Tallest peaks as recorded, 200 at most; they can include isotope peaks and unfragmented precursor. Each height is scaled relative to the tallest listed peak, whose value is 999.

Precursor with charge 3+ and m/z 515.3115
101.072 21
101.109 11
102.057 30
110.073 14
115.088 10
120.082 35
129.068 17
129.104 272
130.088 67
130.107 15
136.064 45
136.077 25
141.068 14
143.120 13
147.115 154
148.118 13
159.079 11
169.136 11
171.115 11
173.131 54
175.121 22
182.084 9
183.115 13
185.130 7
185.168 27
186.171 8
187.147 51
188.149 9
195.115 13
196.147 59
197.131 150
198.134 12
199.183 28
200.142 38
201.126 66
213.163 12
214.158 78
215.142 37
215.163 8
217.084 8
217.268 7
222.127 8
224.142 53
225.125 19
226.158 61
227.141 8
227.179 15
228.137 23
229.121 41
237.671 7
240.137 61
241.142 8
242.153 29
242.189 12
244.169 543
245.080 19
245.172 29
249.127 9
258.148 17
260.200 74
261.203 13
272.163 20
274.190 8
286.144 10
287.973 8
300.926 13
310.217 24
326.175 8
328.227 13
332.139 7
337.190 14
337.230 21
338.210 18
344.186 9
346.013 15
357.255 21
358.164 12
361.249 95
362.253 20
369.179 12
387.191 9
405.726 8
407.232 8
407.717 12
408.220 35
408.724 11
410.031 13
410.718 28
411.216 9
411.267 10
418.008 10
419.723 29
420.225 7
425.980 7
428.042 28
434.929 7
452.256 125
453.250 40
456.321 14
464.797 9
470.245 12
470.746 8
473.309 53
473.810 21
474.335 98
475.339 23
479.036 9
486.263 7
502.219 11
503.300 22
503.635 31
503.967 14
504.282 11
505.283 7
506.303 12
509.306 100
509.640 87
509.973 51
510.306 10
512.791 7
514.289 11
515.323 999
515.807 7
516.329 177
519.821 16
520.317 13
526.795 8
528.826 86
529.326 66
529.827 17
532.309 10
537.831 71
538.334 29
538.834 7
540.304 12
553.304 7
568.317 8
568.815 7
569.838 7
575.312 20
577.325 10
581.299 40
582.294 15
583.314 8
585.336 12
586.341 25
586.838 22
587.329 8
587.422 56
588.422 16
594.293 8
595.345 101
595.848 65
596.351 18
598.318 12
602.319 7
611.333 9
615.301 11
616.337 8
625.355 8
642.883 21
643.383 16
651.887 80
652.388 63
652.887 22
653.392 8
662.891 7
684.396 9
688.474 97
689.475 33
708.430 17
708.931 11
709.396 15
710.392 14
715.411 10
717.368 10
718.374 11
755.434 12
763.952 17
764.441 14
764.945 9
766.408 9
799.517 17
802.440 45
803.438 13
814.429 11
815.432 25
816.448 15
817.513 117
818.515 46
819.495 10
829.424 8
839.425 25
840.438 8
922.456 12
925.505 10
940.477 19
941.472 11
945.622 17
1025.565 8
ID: QLLDEKETLLTLK
Certainty: 0.99
Lower-ranked matches: nothing close
Modified residues: none; Chemical formula: C69H122N16O23; Calculated monoisotopic mass: 1542.8869 Da; Backbone bonds with an ion: 12 of 12; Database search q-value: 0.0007; Residues whose order the peaks leave open: none
Fragment matches: [(101.072, "a1"), (101.109, "imm K"), (102.057, "imm E"), (129.104, "y1-H2O"), (130.088, "y1-NH3"), (130.107, "y1-H2O isotope"), (147.115, "y1"), (148.118, "y1 isotope"), (187.147, "int(TL-CO)"), (188.149, "int(TL-CO) isotope"), (197.131, "int(TL-H2O)"), (198.134, "int(TL-H2O) isotope"), (199.183, "int(LL-CO)"), (201.126, "int(LD-CO)"), (214.158, "a2"), (215.142, "int(TL)"), (215.163, "a2 isotope"), (217.084, "int(DE-CO)"), (224.142, "b2-H2O"), (225.125, "b2-NH3"), (227.179, "int(LL)"), (229.121, "int(LD)"), (237.671, "y4^2"), (240.137, "int(EK-H2O)"), (241.142, "int(EK-H2O) isotope"), (242.153, "b2"), (242.189, "y2-H2O"), (245.080, "int(DE)"), (258.148, "int(EK)"), (260.200, "y2"), (261.203, "y2 isotope"), (310.217, "int(TLL-H2O)"), (326.175, "int(ETL-H2O)"), (328.227, "int(TLL)"), (337.230, "b3-H2O"), (338.210, "b3-NH3"), (344.186, "int(ETL)"), (358.164, "int(LDE)"), (361.249, "y3"), (362.253, "y3 isotope"), (369.179, "int(EKE-H2O)"), (387.191, "int(EKE)"), (419.723, "b7-H2O^2"), (420.225, "b7-H2O^2 isotope"), (434.929, "y11^3"), (452.256, "b4-H2O"), (456.321, "y4-H2O"), (464.797, "y8-NH3^2"), (470.245, "b8-H2O^2"), (470.746, "b8-H2O^2 isotope"), (473.309, "y8^2"), (473.810, "y8^2 isotope"), (474.335, "y4"), (475.339, "y4 isotope"), (486.263, "int(LDEK)"), (502.219, "int(DEKE)"), (509.306, "precursor-H2O^3"), (509.640, "precursor-H2O^3 isotope"), (509.973, "precursor-H2O^3 2nd isotope"), (510.306, "precursor-H2O^3 3rd isotope"), (526.795, "b9-H2O^2"), (528.826, "y9-H2O^2"), (529.326, "y9-H2O^2 isotope"), (529.827, "y9-H2O^2 2nd isotope"), (537.831, "y9^2"), (538.334, "y9^2 isotope"), (538.834, "y9^2 2nd isotope"), (581.299, "b5-H2O"), (586.341, "y10-H2O^2"), (586.838, "y10-H2O^2 isotope"), (587.422, "y5"), (588.422, "y5 isotope"), (595.345, "y10^2"), (595.848, "y10^2 isotope"), (596.351, "y10^2 2nd isotope"), (642.883, "y11-H2O^2"), (643.383, "y11-H2O^2 isotope"), (651.887, "y11^2"), (652.388, "y11^2 isotope"), (652.887, "y11^2 2nd isotope"), (653.392, "y11^2 3rd isotope"), (688.474, "y6"), (689.475, "y6 isotope"), (708.430, "y12^2"), (708.931, "y12^2 isotope"), (709.396, "b6-H2O"), (817.513, "y7"), (818.515, "y7 isotope"), (839.425, "b7-NH3"), (940.477, "b8-NH3")]

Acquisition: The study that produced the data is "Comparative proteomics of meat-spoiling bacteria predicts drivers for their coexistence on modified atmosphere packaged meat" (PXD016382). The sample: material: bacterial cells; medium: meat simulation medium; time: exponential growth phase. Proteolytic enzyme: trypsin. Precursors were fragmented using HCD; instrument: Q Exactive HF-X.